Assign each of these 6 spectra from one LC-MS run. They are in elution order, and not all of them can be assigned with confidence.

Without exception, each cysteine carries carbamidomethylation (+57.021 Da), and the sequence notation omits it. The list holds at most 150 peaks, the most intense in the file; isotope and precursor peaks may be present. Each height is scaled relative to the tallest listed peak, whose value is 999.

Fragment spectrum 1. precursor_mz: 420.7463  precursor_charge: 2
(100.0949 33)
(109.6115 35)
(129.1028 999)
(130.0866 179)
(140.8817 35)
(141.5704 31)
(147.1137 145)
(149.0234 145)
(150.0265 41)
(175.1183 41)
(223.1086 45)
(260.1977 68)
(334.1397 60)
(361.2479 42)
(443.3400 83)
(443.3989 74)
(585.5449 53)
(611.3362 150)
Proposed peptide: TKSYTLK, high
Error: +3.3 ppm
Share of listed intensity explained: 70%
Neutral mass: 839.478 Da
Identified fragments: y1-H2O at 129.1028; y1-NH3 at 130.0866; y5 at 611.3362; y1 at 147.1137; y2 at 260.1977; y3 at 361.2479

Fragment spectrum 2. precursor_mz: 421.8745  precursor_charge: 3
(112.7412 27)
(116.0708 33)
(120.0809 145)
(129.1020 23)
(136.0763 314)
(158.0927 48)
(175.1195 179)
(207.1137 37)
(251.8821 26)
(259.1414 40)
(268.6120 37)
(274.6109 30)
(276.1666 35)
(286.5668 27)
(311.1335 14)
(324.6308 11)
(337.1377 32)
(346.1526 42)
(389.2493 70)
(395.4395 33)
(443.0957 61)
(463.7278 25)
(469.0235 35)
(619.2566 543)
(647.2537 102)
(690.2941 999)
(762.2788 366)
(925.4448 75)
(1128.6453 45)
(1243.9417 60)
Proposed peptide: no reliable match
Neutral mass: 1262.602 Da

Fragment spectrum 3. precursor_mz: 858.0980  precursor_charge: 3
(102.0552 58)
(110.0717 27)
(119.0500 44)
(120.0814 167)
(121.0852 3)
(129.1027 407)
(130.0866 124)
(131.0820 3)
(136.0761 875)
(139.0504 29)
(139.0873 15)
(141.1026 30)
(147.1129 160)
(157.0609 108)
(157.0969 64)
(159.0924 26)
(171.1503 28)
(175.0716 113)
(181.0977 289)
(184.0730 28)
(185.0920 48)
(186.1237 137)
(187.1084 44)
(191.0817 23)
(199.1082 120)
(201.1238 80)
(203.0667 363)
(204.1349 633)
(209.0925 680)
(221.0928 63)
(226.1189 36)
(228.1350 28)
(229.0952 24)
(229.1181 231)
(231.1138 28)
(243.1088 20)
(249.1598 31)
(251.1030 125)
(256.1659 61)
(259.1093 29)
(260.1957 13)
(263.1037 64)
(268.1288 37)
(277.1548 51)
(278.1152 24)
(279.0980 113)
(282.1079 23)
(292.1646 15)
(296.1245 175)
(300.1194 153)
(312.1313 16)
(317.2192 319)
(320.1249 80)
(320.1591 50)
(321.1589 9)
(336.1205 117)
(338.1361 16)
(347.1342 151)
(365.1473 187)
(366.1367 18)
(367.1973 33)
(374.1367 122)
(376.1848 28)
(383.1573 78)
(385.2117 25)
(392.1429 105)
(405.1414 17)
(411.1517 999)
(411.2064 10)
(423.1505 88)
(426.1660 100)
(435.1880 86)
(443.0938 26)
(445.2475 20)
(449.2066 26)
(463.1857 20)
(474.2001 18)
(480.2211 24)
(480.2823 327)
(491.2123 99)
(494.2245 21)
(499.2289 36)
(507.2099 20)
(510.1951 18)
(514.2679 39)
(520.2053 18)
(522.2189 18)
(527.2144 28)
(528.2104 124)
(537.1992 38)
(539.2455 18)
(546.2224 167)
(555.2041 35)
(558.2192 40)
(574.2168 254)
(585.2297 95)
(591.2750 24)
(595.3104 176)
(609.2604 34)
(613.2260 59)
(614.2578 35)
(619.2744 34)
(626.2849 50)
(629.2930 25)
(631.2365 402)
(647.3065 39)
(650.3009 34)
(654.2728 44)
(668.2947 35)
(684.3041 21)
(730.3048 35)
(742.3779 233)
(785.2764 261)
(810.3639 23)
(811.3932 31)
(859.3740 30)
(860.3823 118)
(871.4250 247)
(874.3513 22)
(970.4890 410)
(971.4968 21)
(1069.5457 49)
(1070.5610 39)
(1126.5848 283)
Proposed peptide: no peptide assigned
Neutral mass: 2571.272 Da

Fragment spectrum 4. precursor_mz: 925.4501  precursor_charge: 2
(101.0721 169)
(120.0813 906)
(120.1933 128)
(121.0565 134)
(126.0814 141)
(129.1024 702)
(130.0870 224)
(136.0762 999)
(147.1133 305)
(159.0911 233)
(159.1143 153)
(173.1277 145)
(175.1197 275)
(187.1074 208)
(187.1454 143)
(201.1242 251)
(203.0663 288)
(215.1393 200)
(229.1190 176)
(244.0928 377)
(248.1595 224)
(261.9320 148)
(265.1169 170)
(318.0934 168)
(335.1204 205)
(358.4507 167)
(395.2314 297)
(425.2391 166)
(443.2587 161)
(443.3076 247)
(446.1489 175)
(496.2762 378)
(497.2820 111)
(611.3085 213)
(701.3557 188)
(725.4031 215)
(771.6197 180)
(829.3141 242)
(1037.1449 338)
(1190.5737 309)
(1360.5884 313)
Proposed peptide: VSDDQFGTYIIDTFTK, high
Error: +4.0 ppm
Share of listed intensity explained: 49%
Protein: 5-dehydro-2-deoxygluconokinase (iolC, A0AAE6ISK2)
Neutral mass: 1848.886 Da
Identified fragments: Imm-Y at 136.0762; Imm-F at 120.0813; y1-H2O at 129.1024; y4 at 496.2762; y1 at 147.1133; y3 at 395.2314; y1-NH3 at 130.0870; y2 at 248.1595; y5 at 611.3085; b2 at 187.1074; SDDQ internal at 446.1489; Imm-Q at 101.0721; SDD internal at 318.0934; a2 at 159.1143; y4 iso1 at 497.2820

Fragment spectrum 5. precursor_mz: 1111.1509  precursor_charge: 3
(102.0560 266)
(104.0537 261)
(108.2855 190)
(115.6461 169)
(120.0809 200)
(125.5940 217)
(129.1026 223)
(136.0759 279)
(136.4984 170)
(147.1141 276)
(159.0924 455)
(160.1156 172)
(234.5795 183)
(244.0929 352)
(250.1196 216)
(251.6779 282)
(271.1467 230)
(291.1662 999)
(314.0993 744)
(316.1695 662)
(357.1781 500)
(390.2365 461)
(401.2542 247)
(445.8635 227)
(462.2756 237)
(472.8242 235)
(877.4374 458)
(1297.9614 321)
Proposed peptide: unassigned
Neutral mass: 3330.431 Da

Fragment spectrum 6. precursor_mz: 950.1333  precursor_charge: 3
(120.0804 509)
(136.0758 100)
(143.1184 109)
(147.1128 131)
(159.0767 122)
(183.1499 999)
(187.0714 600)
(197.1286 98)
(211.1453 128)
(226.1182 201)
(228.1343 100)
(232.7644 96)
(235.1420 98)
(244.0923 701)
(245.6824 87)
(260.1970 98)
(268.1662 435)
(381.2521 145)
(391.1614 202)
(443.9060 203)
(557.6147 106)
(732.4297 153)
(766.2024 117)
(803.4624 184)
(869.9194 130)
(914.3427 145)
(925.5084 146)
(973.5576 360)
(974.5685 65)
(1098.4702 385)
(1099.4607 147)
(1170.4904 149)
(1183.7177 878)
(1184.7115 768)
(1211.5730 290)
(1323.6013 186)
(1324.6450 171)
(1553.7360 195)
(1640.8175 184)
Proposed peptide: no reliable match
Neutral mass: 2847.378 Da

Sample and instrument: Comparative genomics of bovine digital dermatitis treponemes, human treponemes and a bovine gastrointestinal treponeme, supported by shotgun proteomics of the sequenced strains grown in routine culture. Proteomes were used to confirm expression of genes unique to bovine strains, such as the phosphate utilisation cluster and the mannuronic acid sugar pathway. Sample details: material: cell pellet. The peptides come from proteins digested with trypsin. The instrument in this experiment was Q Exactive.